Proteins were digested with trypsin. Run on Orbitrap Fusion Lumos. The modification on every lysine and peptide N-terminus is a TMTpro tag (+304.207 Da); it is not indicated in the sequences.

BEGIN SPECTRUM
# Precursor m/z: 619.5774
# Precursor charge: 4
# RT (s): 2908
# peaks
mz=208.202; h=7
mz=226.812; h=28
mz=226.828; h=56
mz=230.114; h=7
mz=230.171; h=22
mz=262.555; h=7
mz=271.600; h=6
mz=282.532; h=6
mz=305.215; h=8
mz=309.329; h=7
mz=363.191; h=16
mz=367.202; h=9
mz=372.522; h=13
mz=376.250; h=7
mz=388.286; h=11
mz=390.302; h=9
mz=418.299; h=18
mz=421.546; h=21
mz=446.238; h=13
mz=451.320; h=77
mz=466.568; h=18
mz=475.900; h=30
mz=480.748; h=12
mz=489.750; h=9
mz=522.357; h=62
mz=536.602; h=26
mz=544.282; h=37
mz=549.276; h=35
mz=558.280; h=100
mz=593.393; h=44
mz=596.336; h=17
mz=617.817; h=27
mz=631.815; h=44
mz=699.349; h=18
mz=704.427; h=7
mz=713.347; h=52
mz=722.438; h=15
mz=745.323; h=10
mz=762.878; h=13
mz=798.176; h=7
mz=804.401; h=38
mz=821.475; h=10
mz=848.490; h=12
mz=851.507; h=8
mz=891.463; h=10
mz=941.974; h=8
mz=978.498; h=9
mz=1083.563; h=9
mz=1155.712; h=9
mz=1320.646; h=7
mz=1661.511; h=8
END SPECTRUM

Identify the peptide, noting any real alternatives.
YGAHGTSHFYVTQEAAK (0.99)

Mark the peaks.
230.11: int. TQ, 305.22: whole tag, 367.20: b4 2+, 372.52: b8 3+, 421.55: b9 3+, 446.24: b6 2+, 451.32: y1, 475.90: b10 3+, 480.75: b7-H2O 2+, 489.75: b7 2+, 522.36: y2, 549.28: b8-H2O 2+, 558.28: b8 2+, 593.39: y3, 596.34: b3, 631.82: b9 2+, 704.43: y4-H2O, 713.35: b10 2+, 722.44: y4, 762.88: b11 2+, 804.40: b12-H2O 2+, 891.46: b6, 978.50: b7